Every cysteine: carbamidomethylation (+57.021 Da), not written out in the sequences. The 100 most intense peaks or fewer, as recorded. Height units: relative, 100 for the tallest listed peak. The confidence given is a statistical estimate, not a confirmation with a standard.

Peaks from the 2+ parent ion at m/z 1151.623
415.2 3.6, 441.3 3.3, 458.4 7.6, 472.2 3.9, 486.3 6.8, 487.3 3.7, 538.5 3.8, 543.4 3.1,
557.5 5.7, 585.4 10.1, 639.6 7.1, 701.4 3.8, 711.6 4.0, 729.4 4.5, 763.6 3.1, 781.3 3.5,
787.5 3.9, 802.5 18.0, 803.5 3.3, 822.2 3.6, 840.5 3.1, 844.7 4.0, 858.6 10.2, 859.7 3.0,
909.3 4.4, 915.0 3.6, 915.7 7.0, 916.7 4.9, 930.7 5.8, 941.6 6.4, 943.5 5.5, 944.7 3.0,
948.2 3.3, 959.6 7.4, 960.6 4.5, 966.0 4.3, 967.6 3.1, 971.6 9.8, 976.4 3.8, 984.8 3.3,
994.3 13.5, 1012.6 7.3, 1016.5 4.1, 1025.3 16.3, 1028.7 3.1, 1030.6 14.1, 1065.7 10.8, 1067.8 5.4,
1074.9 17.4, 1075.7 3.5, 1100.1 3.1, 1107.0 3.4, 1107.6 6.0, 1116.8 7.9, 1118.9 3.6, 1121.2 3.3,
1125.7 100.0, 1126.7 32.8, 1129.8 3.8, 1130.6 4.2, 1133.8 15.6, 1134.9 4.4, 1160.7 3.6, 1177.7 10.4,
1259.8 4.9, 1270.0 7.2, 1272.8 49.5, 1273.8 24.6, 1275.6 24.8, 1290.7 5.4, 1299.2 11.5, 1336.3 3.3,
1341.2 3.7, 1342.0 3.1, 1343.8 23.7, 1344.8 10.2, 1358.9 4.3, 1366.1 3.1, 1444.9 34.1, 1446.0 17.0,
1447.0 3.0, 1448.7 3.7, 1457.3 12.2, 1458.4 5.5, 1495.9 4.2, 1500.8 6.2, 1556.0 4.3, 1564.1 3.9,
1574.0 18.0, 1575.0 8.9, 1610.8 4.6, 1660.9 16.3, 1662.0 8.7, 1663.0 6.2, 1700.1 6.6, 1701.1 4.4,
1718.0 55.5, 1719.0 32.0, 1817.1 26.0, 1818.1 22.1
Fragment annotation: a5 = 458.4; b5 = 486.3; y4 = 538.5; a6 = 557.5; b6 = 585.4; y5 = 639.6; b8-H2O = 711.6; b8 = 729.4; y13++ = 787.5; y6 = 802.5; y6 iso1 = 803.5; b9-H2O = 840.5; b9 = 858.6; y7 = 915.7; y7 iso1 = 916.7; b10-H2O = 941.6; b10 = 959.6; b10 iso1 = 960.6; y18++ = 994.3; b11-H2O = 1012.6; b19++ = 1025.3; y8 = 1028.7; b11 = 1030.6; b20-H2O++ = 1065.7; b20++ = 1074.9; y9 = 1125.7; y9 iso1 = 1126.7; b12 = 1177.7; y10 = 1272.8; y10 iso1 = 1273.8; y11 = 1343.8; y11 iso1 = 1344.8; y12 = 1444.9; y12 iso1 = 1446.0; b15 = 1500.8; y13 = 1574.0; y13 iso1 = 1575.0; y14 = 1660.9; y14 iso1 = 1662.0; y15 = 1718.0; y15 iso1 = 1719.0; y16 = 1817.1; y16 iso1 = 1818.1
Rank 1: APFGIVGSETAFPLLYTHFVK(+8) [99%]
PTMs: a heavy SILAC label on K21; Calculated monoisotopic mass: 2301.2289 Da; Intensity explained: 71%; Bond coverage: 16 of 20; Source protein: Dihydroorotase (pyrC, P65905); Position in protein: 319-339; Species: Staphylococcus aureus; Order taken from the database: A1-F3, G4-I5, H18-F19

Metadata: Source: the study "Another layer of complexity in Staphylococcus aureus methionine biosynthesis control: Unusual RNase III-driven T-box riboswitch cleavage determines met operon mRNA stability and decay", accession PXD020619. The sample analysed here came from Staphylococcus aureus subsp. aureus str. Newman. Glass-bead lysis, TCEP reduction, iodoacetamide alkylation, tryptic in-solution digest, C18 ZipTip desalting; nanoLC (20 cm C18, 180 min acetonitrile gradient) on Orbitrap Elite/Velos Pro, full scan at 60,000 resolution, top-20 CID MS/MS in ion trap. The protein sample was treated with trypsin for digestion. The spectra were recorded with CID fragmentation. Low-resolution MS/MS; allow 0.5 m/z on fragment masses.